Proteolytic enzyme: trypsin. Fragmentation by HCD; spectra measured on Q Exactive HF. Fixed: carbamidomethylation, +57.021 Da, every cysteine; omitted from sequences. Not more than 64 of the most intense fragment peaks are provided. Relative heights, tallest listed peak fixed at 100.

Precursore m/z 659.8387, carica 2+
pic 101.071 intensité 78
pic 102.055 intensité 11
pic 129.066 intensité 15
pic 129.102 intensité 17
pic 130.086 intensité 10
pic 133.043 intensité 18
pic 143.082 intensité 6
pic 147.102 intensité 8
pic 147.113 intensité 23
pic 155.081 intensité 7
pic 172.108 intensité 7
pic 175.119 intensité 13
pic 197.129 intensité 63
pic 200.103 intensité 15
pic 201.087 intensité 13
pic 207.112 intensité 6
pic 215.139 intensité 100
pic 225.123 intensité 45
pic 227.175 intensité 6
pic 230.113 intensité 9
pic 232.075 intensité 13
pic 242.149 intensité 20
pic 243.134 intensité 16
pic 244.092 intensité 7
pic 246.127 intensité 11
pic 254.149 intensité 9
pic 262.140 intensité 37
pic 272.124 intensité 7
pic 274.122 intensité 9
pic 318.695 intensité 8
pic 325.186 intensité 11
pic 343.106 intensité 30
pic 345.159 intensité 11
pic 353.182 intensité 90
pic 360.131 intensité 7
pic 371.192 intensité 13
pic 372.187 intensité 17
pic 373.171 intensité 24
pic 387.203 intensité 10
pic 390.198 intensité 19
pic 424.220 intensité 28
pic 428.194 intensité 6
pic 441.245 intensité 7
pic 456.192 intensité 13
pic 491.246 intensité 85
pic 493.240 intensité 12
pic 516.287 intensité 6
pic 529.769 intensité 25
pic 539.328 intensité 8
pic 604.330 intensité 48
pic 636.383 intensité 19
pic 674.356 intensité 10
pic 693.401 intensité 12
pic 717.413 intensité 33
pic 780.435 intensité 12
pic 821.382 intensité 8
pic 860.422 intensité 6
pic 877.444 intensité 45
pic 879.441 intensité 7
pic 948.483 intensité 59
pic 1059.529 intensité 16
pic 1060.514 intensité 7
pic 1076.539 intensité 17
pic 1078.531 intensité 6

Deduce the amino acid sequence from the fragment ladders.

At charge 2+, a precursor m/z of 659.8387 gives a neutral mass of 1317.663 Da.

y ions: C-terminus first, starting mass water plus a proton (19.018):
y1 147.113: +128.095 = K
y2 262.140: +115.027 = D
y3 390.198: +128.058 = Q
y4 491.246: +101.048 = T
y5 604.330: +113.084 = L/I
y6 717.413: +113.083 = L/I
y7 877.444: +160.031 = C(+57.02)
y8 948.483: +71.039 = A
y9 1076.539: +128.056 = Q
From the final y ion to the full peptide (MH+): 242.13 = possibly E + L/I, or K + N (order not shown)

Series: b; read from: N-terminus; start: a proton (1.007):
b2 243.134: +242.127 = possibly E + L/I, or K + N (order not shown)
b3 371.192: +128.058 = Q

So far the sequence reads {242.127}QACLLTQDK, with masses in place of the unread parts. Mass does not tell L from I, so L stands for either.

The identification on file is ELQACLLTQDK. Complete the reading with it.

EL accounts for the 242.127 gap (calc. 242.127).
Its calculated mass is 1317.660 Da, and the precursor gives 1317.663.

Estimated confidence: very high
Ions assigned: {"215.139": "a_2", "353.182": "b_3-H2O", "491.246": "y_4", "101.071": "Q immonium", "948.483": "y_8", "604.330": "y_5", "877.444": "y_7", "225.123": "b_2-H2O", "262.140": "y_2", "717.413": "y_6", "424.220": "b_4-H2O", "529.769": "y_9-H2O 2+", "373.171": "y_3-NH3", "147.113": "y_1", "242.149": "int(LQ)", "390.198": "y_3", "133.043": "C(cam) immonium", "372.187": "y_3-H2O", "129.102": "y_1-H2O", "1076.539": "y_9", "243.134": "b_2", "200.103": "int(QA)", "371.192": "b_3", "232.075": "int(AC)", "246.127": "int(CL-CO)", "102.055": "a_1", "345.159": "int(ACL)", "387.203": "int(CLL)", "130.086": "y_1-NH3", "274.122": "int(CL)", "230.113": "int(TQ)", "172.108": "int(QA-CO)", "244.092": "int(QD)", "360.131": "int(QAC)", "227.175": "int(LL)", "860.422": "y_7-NH3"}